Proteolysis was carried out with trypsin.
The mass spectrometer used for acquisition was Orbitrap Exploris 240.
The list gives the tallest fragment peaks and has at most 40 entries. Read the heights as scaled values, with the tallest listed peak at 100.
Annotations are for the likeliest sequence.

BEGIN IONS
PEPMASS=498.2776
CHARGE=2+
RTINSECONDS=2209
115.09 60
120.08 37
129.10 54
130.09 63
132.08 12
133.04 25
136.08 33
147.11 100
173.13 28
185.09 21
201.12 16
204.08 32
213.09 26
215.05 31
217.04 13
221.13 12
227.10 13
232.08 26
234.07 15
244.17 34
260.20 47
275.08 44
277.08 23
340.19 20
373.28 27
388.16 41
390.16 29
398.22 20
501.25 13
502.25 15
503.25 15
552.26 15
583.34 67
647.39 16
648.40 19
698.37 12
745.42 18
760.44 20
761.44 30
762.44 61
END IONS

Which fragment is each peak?
ion	m/z
y1-18	129.10
y1-17	130.09
y1	147.11
a2	173.13
b2	201.12
y2	244.17
internal PEL	340.19
y7^2	398.22
internal PDPEL	552.26
y5	583.34
y6	698.37

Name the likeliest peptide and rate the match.
1. LSPDPELPK - strong